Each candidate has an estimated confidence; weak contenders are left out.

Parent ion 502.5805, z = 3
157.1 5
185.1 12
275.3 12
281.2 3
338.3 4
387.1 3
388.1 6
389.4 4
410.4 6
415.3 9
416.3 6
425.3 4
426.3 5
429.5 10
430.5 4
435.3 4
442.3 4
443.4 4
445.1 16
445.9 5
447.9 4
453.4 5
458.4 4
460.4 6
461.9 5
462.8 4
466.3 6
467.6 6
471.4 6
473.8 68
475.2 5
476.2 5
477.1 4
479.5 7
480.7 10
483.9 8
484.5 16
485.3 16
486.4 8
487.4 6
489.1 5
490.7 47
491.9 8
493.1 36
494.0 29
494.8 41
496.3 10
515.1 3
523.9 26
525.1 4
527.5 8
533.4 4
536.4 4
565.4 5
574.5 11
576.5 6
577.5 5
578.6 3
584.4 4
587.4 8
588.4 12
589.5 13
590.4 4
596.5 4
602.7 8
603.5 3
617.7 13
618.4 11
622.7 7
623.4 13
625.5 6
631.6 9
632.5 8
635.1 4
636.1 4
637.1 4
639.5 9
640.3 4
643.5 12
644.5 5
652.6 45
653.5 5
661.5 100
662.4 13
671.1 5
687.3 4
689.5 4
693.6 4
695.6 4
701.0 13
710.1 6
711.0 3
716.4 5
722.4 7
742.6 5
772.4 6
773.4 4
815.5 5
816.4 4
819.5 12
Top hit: SLEESDIDVEEIK [60%]
Observed mass: 1504.720 Da
Fragment annotation:
494.8 b9 2+
445.1 b8 2+
701.0 y12-H2O 2+
480.7 y8 2+

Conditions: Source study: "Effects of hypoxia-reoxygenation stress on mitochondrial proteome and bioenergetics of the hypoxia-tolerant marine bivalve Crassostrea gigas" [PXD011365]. Taxonomy: Magallana gigas. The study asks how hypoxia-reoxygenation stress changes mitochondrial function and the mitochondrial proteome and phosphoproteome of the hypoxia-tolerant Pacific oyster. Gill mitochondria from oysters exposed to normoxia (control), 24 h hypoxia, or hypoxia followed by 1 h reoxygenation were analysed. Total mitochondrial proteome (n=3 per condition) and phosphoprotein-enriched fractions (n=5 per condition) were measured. The sample was digested using trypsin. MS2 resolution: low (0.5 m/z tolerance).